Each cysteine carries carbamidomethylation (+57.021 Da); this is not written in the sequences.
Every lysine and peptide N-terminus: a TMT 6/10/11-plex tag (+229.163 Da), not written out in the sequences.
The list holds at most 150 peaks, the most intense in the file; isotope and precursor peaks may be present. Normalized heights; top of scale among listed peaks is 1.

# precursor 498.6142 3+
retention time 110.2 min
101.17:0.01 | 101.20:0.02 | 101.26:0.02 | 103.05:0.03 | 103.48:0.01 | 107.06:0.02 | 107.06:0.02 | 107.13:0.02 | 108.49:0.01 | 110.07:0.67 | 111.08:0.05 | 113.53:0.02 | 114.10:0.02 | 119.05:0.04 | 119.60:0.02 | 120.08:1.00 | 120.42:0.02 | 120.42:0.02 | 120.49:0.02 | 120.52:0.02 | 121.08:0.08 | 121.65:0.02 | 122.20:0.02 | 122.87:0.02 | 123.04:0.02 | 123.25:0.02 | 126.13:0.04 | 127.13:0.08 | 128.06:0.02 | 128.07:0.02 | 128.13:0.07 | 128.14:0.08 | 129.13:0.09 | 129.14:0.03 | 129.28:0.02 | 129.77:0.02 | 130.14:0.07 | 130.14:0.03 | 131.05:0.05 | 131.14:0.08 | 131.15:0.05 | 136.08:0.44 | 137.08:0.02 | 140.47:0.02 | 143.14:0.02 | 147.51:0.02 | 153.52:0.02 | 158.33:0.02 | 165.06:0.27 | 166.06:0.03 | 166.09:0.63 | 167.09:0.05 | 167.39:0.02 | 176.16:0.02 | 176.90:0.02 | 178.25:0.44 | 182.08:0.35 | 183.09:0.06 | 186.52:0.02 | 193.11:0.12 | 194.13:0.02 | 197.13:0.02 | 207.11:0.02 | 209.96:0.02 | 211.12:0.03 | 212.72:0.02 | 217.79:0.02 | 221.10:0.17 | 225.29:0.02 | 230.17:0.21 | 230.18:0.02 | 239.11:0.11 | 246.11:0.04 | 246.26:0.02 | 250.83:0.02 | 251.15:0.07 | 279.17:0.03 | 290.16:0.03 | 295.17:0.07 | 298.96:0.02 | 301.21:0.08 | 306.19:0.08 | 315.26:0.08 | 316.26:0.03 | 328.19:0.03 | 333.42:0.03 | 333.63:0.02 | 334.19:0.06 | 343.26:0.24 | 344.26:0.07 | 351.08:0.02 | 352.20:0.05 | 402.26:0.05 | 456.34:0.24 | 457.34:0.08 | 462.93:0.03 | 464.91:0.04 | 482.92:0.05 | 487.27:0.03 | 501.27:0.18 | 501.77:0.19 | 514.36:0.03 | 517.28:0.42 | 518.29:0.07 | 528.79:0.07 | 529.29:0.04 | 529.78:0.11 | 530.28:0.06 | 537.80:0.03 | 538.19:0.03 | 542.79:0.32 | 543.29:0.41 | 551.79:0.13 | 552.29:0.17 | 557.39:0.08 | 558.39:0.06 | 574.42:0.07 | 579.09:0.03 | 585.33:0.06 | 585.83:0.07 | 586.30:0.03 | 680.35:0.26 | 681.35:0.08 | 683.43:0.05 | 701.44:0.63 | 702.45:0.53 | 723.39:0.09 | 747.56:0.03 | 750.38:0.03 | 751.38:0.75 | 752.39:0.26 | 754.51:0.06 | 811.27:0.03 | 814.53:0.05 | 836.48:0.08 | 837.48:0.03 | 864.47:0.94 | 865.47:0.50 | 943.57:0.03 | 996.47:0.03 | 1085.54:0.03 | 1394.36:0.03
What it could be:
1) ATDYALHTILF, near certain, 99%
Precursor mass error: +5.3 ppm | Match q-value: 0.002 | Source protein: Transcriptional regulator, BadM/Rrf2 family (Dhaf_0818, B8FWZ5) | Position in protein: 6-16 | Taxon: Desulfitobacterium hafniense | Neutral mass: 1492.821 Da | Cleavage: one end was not made by the enzyme | Stretches of unproven order: none
Identified fragments: 120.08 Imm-F, 864.47 b6, 751.38 b5, 110.07 Imm-H, 166.09 y1, 865.47 b6+i, 136.08 Imm-Y, 517.28 b3, 543.29 b8-H2O^2+i, 542.79 b8-H2O^2, 680.35 b4, 752.39 b5+i, 230.17 cleaved tag, 501.77 b7^2+i, 501.27 b7^2, 221.10 internal HT-H2O, 552.29 b8^2+i, 551.79 b8^2, 239.11 internal HT, 129.13 reporter ion, 723.39 a5, 128.14 reporter ion, 131.14 reporter ion, 127.13 reporter ion, 836.48 a6, 681.35 b4+i, 301.21 b1, 128.13 reporter ion, 251.15 internal LH, 518.29 b3+i, 130.14 reporter ion, 334.19 internal LHT-H2O, 111.08 Imm-H+i, 352.20 internal LHT, 402.26 b2, 131.15 reporter ion, 167.09 y1+i, 126.13 reporter ion, 129.14 reporter ion, 130.14 reporter ion, 279.17 y2, 837.48 a6+i, 211.12 internal HT-CO, 137.08 Imm-Y+i

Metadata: The sample was obtained from Desulfitobacterium hafniense DCB-2. The sample: strain: DCB-2; material: cells; extract: OFF-Gel peptide fraction; fraction: 04. The proteins were cleaved with trypsin. Instrument and fragmentation method: Orbitrap Fusion Lumos, HCD.